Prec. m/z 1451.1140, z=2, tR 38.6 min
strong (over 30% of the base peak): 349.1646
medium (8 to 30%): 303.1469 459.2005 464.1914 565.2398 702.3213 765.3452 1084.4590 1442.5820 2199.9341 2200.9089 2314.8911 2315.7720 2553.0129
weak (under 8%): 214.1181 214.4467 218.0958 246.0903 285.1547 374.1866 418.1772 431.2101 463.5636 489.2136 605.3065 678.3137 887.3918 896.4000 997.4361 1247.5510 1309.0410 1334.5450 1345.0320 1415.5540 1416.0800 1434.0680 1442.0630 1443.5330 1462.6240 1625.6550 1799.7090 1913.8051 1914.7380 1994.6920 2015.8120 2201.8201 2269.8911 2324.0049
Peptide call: NVAC[+71.0371]KN[+0.9840]GQTNC[+71.0371]YQSYSTMSITDC[+71.0371]R - probable, 95%
Mods: propionamide on C4, deamidation on N6, propionamide on C11 and propionamide on C23
Formula: C116H185N35O44S4
Monoisotopic mass: 2900.2197 Da
Explained intensity: 76%
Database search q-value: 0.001
Source protein: Ribonuclease pancreatic (RNASE1, P61823)
Location: 88-111
Organism: Bos taurus
Order not shown by the fragments: N1-V2, G7-Q8, C11-Y12, C23-R24
Fragment matches: 349.16 is y2; 464.19 is y3; 565.24 is y4; 678.31 is y5; 765.35 is y6; 896.40 is y7; 997.44 is y8; 1084.46 is y9; 1247.55 is y10; 1334.55 is y11; 1462.62 is y12; 1799.71 is y14; 1913.81 is y15; 2199.93 is y18; 2314.89 is y19; 1309.04 is y21²⁺; 214.12 is b2; 285.15 is b3; 459.20 is b4; 702.32 is b6; 887.39 is b8; 1442.58 is parent-NH3²⁺; 218.10 is internal-AC[+71.0371]-CO; 246.09 is internal-AC[+71.0371]; 303.15 is internal-C[+71.0371]K; 374.19 is internal-AC[+71.0371]K; 418.18 is internal-C[+71.0371]KN[+0.9840]; 489.21 is internal-AC[+71.0371]KN[+0.9840]

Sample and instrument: The specimen is from Mus musculus. Sample details: strain: NIH-3T3; material: fibroblast cells; treatment: retroviral transduction of ARHGAP36-LAP; time: 24 hours after transduction; medium: DMEM with 10% calf serum; extract: LAP tandem affinity purification (anti-GFP and S-protein beads), on-bead digest. Protease for the digest: trypsin.